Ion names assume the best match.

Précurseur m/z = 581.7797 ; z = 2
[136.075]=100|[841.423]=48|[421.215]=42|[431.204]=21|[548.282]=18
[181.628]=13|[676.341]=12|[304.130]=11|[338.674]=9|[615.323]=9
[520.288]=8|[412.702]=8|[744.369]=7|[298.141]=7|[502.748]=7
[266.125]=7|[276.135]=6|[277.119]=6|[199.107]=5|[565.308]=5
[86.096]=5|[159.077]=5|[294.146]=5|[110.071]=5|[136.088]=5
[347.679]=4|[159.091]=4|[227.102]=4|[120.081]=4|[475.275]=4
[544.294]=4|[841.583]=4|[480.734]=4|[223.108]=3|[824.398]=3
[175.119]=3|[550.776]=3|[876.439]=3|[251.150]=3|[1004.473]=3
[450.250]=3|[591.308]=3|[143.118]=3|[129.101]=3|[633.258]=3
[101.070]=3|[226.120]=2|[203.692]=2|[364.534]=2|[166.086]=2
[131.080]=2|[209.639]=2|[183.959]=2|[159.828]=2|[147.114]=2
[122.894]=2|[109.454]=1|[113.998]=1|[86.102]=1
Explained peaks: {"166.086": "y(1) +F", "294.146": "y(2) +Q", "431.204": "y(3) +H", "544.294": "y(4) +L", "615.323": "y(5) +A", "744.369": "y(6) +E", "841.423": "y(7) +P", "421.215": "y(7)++", "502.748": "y(8)++ +Y", "159.077": "b(2) +AS", "276.135": "y(2)-H2O", "277.119": "y(2)-NH3", "824.398": "y(7)-NH3", "412.702": "y(7)-NH3++", "304.130": "b(3)-H2O", "131.080": "a(2)", "199.107": "int PE-CO", "227.102": "int PE", "251.150": "int LH", "266.125": "int HQ", "298.141": "int PEA", "450.250": "int ALHQ", "548.282": "int PEALH", "676.341": "int PEALHQ", "86.096": "imm. L/I", "101.070": "imm. Q", "110.071": "imm. H", "120.081": "imm. F", "136.075": "imm. Y"}
What it could be:
1. ASYPEALHQF - confident, 99%
Calculated monoisotopic mass: 1161.5455 Da | Precursor error: -0.5 ppm | Bonds covered: 8 of 9 | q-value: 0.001 | Peptide ends: one end was not made by the enzyme | Order not fixed by the main ion series: A1-S2

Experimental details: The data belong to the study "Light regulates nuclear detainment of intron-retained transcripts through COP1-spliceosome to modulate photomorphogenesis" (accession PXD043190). The sample analysed here came from Arabidopsis thaliana. Digestion was done with trypsin. Fragment spectra were generated by HCD and measured on Orbitrap Fusion.